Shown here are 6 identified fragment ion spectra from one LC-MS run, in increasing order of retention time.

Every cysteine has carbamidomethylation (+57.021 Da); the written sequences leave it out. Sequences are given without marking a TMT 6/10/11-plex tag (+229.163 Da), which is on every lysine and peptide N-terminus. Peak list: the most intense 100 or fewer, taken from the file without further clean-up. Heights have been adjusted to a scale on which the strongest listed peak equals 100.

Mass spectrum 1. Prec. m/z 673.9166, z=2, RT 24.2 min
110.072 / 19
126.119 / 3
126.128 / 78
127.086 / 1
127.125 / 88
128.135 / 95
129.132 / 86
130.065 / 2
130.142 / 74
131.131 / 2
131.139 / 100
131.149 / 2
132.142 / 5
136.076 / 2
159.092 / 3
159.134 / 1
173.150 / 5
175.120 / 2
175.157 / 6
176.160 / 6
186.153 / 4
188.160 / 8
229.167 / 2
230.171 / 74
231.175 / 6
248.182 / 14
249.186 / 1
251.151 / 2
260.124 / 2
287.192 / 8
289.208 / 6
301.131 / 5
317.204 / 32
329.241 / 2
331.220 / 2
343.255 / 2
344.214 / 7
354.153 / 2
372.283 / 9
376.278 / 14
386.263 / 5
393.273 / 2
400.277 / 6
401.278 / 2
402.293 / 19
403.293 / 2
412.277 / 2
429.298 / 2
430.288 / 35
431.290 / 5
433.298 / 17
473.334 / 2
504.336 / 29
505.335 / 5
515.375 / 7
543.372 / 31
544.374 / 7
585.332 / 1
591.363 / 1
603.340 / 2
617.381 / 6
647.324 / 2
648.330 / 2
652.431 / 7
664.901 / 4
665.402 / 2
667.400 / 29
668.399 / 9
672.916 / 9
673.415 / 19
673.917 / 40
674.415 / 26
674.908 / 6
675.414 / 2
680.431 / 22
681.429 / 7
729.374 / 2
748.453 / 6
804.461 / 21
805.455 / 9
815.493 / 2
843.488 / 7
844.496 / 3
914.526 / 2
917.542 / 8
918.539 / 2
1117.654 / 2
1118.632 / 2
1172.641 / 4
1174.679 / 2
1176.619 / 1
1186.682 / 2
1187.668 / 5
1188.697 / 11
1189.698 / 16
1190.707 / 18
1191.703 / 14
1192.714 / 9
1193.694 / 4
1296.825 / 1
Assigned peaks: 131.14 tag reporter, 128.14 tag reporter, 127.13 tag reporter, 129.13 tag reporter, 126.13 tag reporter, 130.14 tag reporter, 230.17 cleaved tag, 673.92 precursor++, 430.29 b2, 317.20 b1, 543.37 b3, 504.34 y3, 667.40 y4, 674.42 precursor++ iso1, 680.43 b4, 804.46 y5, 402.29 a2, 110.07 imm. H, 433.30 y2, 376.28 y1, 668.40 y4 iso1, 917.54 y6, 544.37 b3 iso1, 515.38 a3, 681.43 b4 iso1, 843.49 b5, 231.18 cleaved tag iso1, 289.21 a1, 301.13 internal HY, 431.29 b2 iso1, 132.14 tag reporter iso1, 505.34 y3 iso1, 126.12 tag reporter, 844.50 b5 iso1, 918.54 y6 iso1, 412.28 b2-H2O, 914.53 b6, 136.08 imm. Y, 403.29 a2 iso1, 251.15 internal IH, 131.13 tag reporter, 131.15 tag reporter
Rank 1: SIIHYAGK, probability 0.99
Modifications: only the fixed ones; Monoisotopic mass: 1345.8124 Da; Protein: Myosin-11 (MYH11, P35749); Measured neutral mass: 1345.819 Da; Peptide ends: one end was not made by the enzyme

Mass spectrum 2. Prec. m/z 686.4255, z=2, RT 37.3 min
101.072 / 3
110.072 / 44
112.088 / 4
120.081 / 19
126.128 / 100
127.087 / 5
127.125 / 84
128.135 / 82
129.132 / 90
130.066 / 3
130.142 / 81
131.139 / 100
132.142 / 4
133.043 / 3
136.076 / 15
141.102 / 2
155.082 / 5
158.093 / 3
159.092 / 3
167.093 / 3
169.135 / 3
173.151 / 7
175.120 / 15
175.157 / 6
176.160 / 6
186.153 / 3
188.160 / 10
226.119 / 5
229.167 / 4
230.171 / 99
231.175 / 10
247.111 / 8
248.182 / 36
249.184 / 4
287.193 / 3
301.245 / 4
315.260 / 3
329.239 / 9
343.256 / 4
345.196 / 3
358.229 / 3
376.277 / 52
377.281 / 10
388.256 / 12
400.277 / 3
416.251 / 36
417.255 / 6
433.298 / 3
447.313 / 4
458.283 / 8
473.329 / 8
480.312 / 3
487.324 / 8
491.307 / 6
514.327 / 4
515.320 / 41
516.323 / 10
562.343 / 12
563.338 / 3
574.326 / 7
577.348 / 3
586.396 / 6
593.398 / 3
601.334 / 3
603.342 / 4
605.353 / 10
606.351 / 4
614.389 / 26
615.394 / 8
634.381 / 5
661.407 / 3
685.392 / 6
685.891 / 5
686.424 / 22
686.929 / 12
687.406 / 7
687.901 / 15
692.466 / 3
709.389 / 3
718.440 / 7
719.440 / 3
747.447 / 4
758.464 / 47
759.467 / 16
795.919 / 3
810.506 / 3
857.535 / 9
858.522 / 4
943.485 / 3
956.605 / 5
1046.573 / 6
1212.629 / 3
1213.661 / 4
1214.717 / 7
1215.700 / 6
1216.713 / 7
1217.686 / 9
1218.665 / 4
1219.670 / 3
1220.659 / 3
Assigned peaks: 131.14 tag reporter, 126.13 tag reporter, 230.17 cleaved tag, 129.13 tag reporter, 127.13 tag reporter, 128.14 tag reporter, 130.14 tag reporter, 376.28 y1, 758.46 y5, 515.32 b2, 416.25 b1, 614.39 b3, 686.42 precursor++, 759.47 y5 iso1, 686.93 precursor++ iso1, 388.26 a1, 562.34 y3, 231.18 cleaved tag iso1, 516.32 b2 iso1, 377.28 y1 iso1, 857.54 y6, 487.32 a2, 615.39 b3 iso1, 417.26 b1 iso1, 491.31 y2, 586.40 a3, 956.61 y7, 132.14 tag reporter iso1, 661.41 y4, 159.09 imm. W, 810.51 b5
Rank 1: WVVPVADK, probability 0.99
Modifications: only the fixed ones; Monoisotopic mass: 1370.8328 Da; Protein: Epidermal growth factor receptor substrate 15-like 1 (EPS15L1, Q9UBC2); Measured neutral mass: 1370.836 Da; Peptide ends: one end was not made by the enzyme

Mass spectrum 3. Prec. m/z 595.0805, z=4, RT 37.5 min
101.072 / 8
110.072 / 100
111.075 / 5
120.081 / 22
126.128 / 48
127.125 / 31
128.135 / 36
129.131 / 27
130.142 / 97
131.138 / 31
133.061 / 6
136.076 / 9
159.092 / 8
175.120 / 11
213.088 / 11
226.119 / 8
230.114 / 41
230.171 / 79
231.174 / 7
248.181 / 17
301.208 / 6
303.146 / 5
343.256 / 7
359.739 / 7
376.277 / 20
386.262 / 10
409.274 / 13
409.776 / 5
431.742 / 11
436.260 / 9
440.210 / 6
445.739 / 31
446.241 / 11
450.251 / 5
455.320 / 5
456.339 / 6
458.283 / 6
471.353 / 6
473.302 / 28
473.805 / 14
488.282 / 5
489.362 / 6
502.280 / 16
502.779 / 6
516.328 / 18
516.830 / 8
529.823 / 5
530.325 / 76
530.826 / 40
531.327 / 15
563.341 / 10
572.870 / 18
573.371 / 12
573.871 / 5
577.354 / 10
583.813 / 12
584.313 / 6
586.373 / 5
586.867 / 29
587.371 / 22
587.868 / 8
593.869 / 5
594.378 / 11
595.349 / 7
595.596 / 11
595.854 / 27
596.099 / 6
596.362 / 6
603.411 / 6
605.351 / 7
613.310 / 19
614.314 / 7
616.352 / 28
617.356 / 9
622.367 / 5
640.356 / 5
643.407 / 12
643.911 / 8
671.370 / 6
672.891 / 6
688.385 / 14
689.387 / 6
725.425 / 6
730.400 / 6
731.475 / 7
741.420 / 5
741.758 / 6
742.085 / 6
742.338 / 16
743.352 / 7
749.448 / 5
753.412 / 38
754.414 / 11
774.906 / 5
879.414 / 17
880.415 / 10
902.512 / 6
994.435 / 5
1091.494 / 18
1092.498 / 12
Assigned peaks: 110.07 imm. H, 130.14 tag reporter, 230.17 cleaved tag, 530.33 b5++, 126.13 tag reporter, 530.83 b5++ iso1, 128.14 tag reporter, 127.13 tag reporter, 131.14 tag reporter, 586.87 b6++, 473.30 b4++, 129.13 tag reporter, 120.08 imm. F, 587.37 b6++ iso1, 613.31 y4, 1091.49 y8, 879.41 y6, 531.33 b5++ iso2, 473.81 b4++ iso1, 409.27 b3++, 1092.50 y8 iso1, 643.41 b7++, 175.12 y1, 880.42 y6 iso1, 136.08 imm. Y, 101.07 imm. Q, 643.91 b7++ iso1, 587.87 b6++ iso2, 359.74 b2++, 614.31 y4 iso1, 231.17 cleaved tag iso1, 440.21 y6++, 749.45 b9++, 409.78 b3++ iso1, 111.08 imm. H iso1, 994.44 y7, 450.25 y3
Rank 1: MKVQNLLPDHEYQFR at M+1, probability 0.99
Modifications: only the fixed ones; Monoisotopic mass: 2375.2826 Da; Protein: Titin (TTN, Q8WZ42); Measured neutral mass: 2376.293 Da (M+1 peak)

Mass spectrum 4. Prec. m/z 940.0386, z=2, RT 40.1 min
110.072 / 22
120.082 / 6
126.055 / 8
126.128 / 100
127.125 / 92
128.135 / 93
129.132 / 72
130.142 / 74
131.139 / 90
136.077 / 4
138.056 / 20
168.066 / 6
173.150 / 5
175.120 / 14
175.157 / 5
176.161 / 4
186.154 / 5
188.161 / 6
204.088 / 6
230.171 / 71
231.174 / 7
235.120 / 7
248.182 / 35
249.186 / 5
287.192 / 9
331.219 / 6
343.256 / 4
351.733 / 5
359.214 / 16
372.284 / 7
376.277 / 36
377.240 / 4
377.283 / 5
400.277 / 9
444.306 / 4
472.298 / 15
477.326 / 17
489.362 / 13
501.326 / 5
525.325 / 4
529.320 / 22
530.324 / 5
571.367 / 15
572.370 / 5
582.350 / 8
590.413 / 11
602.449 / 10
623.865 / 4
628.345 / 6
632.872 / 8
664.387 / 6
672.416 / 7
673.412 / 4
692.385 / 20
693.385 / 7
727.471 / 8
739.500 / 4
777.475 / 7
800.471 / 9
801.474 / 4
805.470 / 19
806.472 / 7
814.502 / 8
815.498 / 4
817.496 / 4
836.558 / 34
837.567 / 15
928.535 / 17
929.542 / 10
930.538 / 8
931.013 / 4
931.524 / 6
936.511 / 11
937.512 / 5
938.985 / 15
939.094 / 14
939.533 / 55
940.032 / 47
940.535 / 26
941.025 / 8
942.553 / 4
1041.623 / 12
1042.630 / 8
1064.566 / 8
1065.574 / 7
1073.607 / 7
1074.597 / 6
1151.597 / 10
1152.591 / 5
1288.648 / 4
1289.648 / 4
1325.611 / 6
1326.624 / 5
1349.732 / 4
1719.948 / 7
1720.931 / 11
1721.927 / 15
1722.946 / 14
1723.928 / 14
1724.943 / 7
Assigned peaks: 126.13 tag reporter, 128.14 tag reporter, 127.13 tag reporter, 131.14 tag reporter, 130.14 tag reporter, 129.13 tag reporter, 230.17 cleaved tag, 939.53 precursor++, 940.03 precursor++ iso1, 376.28 y1, 940.54 precursor++ iso2, 110.07 imm. H, 529.32 b3, 692.39 b4, 805.47 b5, 477.33 y2, 590.41 y3, 936.51 b6, 1151.60 b8, 287.19 b1, 400.28 b2, 727.47 y4, 814.50 y5, 1064.57 b7, 1073.61 y7, 693.39 b4 iso1, 806.47 b5 iso1, 231.17 cleaved tag iso1, 372.28 a2, 1065.57 b7 iso1, 777.48 a5, 664.39 a4, 530.32 b3 iso1, 377.28 y1 iso1, 1152.59 b8 iso1, 937.51 b6 iso1, 501.33 a3, 815.50 y5 iso1, 942.55 y6, 136.08 imm. Y, 931.01 precursor-NH3++, 1288.65 b9, 1289.65 b9 iso1, 1349.73 y9
Rank 1: GLEYIMQSHLTK at M+1, probability 0.99
Modifications: only the fixed ones; Monoisotopic mass: 1877.0487 Da; Protein: Collagen alpha-3(VI) chain (COL6A3, P12111); Measured neutral mass: 1878.063 Da (M+1 peak)

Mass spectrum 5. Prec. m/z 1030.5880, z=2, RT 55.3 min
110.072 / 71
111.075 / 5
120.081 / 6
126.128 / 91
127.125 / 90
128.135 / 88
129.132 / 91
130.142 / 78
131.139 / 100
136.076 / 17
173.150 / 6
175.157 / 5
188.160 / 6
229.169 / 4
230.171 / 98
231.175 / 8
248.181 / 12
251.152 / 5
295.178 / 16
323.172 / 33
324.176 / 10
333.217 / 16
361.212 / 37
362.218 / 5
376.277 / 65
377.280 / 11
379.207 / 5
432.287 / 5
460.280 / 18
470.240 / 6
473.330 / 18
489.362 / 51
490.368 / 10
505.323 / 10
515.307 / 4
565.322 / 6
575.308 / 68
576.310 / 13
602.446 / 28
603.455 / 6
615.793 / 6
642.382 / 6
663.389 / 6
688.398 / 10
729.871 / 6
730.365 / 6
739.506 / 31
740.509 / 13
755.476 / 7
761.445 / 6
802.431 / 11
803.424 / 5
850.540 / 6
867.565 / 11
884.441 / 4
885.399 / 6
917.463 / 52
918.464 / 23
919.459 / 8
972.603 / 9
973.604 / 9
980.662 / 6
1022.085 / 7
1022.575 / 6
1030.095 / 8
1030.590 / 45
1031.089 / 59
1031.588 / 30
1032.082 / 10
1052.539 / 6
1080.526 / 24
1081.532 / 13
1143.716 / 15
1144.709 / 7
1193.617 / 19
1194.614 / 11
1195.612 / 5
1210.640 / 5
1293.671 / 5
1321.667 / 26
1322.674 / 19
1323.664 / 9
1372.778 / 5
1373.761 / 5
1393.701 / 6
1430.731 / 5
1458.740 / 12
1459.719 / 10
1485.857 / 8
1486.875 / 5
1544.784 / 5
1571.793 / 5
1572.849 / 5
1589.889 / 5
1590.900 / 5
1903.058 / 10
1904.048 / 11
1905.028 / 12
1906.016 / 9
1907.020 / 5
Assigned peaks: 131.14 tag reporter, 230.17 cleaved tag, 129.13 tag reporter, 126.13 tag reporter, 127.13 tag reporter, 128.14 tag reporter, 130.14 tag reporter, 110.07 imm. H, 575.31 b3, 376.28 y1, 1031.09 precursor++ iso1, 917.46 b6, 489.36 y2, 1030.59 precursor++, 361.21 b1, 739.51 y4, 1031.59 precursor++ iso2, 602.45 y3, 1321.67 b9, 1080.53 b7, 918.46 b6 iso1, 1193.62 b8, 1322.67 b9 iso1, 460.28 b2, 136.08 imm. Y, 333.22 a1, 1143.72 y7, 1081.53 b7 iso1, 576.31 b3 iso1, 740.51 y4 iso1, 1458.74 b10, 802.43 b5, 867.57 y5, 377.28 y1 iso1, 1194.61 b8 iso1, 688.40 b4, 1032.08 precursor++ iso3, 490.37 y2 iso1, 1485.86 y10, 231.18 cleaved tag iso1, 919.46 b6 iso2, 1022.09 precursor-NH3++, 980.66 y6, 850.54 y5-NH3, 730.37 b10++ iso1, 729.87 b10++, 251.15 internal HI, 1372.78 y9, 432.29 a2, 362.22 b1 iso1, 111.08 imm. H iso1, 1430.73 a10, 1293.67 a9, 379.21 internal LQH, 1195.61 b8 iso2, 1571.79 b11
Rank 1: MVDLNDYLQHILK, probability 0.99
Modifications: only the fixed ones; Monoisotopic mass: 2059.1542 Da; Protein: Coatomer subunit beta (COPB1, P53618); Measured neutral mass: 2059.161 Da; Peptide ends: one end was not made by the enzyme

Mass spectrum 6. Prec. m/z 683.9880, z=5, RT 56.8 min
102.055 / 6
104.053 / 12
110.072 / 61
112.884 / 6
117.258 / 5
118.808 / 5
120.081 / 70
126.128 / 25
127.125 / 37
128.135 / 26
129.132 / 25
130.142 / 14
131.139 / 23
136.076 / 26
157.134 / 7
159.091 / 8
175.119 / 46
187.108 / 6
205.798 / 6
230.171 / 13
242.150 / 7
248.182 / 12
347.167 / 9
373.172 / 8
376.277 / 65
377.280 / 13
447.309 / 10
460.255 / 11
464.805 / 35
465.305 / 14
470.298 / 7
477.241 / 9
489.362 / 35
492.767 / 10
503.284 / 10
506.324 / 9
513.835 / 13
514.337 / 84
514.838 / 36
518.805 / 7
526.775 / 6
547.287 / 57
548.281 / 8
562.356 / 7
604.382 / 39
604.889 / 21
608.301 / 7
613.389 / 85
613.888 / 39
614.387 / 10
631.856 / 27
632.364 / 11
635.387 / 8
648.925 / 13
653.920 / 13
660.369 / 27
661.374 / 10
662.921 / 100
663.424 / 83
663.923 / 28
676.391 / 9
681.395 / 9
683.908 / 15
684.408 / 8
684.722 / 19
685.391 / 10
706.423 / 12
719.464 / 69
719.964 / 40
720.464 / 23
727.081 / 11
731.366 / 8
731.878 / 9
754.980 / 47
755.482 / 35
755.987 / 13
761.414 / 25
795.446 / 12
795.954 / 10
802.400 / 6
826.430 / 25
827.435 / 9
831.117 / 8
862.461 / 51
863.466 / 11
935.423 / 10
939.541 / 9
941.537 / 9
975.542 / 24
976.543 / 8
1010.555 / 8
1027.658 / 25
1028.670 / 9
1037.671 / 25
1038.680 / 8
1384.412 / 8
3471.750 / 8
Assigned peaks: 662.92 b8++, 613.39 b7++, 514.34 b5++, 663.42 b8++ iso1, 719.46 b9++, 547.29 y5, 862.46 y8, 754.98 b10++, 175.12 y1, 719.96 b9++ iso1, 613.89 b7++ iso1, 604.38 b7-H2O++, 127.13 tag reporter, 514.84 b5++ iso1, 755.48 b10++ iso1, 464.81 b4++, 663.92 b8++ iso2, 660.37 y6, 128.14 tag reporter, 1027.66 b5, 129.13 tag reporter, 126.13 tag reporter, 761.41 y7, 975.54 y9, 720.46 b9++ iso2, 131.14 tag reporter, 604.89 b7-H2O++ iso1, 465.31 b4++ iso1, 130.14 tag reporter, 653.92 b8-H2O++, 755.99 b10++ iso2, 230.17 cleaved tag, 104.05 imm. M, 863.47 y8 iso1, 460.26 y4, 614.39 b7++ iso2, 661.37 y6 iso1, 1028.67 b5 iso1, 347.17 y3, 976.54 y9 iso1, 373.17 internal LGSD, 242.15 internal ALG
Rank 1: KQNVVPTVLALGSDVDMDVLTTLSLGDR at M+1, probability 0.99
Modifications: only the fixed ones; Monoisotopic mass: 3413.8846 Da; Protein: Collagen alpha-2(VI) chain (COL6A2, P12110); Measured neutral mass: 3414.904 Da (M+1 peak)

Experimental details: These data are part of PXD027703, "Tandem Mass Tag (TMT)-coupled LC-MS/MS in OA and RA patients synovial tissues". Sample from Homo sapiens. Experimental condition: run type: fraction series; material: synovial tissue; mixed groups: rheumatoid arthritis pools and osteoarthritis pools; extract: high pH reversed-phase peptide fraction. Digestion: trypsin. Spectra from Q Exactive, fragmentation method HCD.